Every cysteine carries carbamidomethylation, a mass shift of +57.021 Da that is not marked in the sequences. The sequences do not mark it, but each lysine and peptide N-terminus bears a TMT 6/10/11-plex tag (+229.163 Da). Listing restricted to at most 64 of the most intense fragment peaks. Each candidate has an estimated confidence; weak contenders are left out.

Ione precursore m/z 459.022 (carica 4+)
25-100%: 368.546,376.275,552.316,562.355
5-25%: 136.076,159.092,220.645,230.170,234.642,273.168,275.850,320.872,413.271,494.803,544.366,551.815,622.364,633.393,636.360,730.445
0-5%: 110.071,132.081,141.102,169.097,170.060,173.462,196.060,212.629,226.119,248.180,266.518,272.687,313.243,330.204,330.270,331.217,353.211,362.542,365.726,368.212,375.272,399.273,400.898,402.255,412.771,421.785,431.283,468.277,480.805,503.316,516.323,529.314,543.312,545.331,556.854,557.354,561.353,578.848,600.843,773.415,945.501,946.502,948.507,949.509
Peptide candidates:
#1 THKYDPAWK [0.99]
Modified residues: only the fixed ones; Calculated monoisotopic mass: 1832.0553 Da; Organism: Homo sapiens; Residues the ladder does not order: none
Peak assignments:
b5++ 552.316
b5+++ 368.546
y2+ 562.355
y1+ 376.275
b3++ 413.271
cleaved tag 230.170
immonium W 159.092
b7++ 636.360
y3+ 633.393
y4+ 730.445
b2++ 234.642
y2-NH3++ 273.168
b3+++ 275.850
immonium Y 136.076
b4++ 494.803
internal PA-CO 141.102
b6++ 600.843
b1+ 331.217
b5-H2O++ 543.312
internal PA 169.097
b4+++ 330.204
y4++ 365.726
immonium H 110.071
b2+ 468.277
b6+++ 400.898
y2-NH3+ 545.331
internal HKYD 773.415

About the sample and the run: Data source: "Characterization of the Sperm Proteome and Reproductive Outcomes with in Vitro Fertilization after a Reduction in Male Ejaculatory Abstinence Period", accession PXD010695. The sample was prepared from Homo sapiens. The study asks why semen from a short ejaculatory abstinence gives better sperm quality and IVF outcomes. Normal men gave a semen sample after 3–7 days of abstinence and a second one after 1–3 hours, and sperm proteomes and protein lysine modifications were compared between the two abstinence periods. Experimental condition: material: sperm from semen; clinical group: normal. The proteins underwent trypsin digestion. The mass spectrometer used was Orbitrap Fusion, with HCD as the fragmentation method.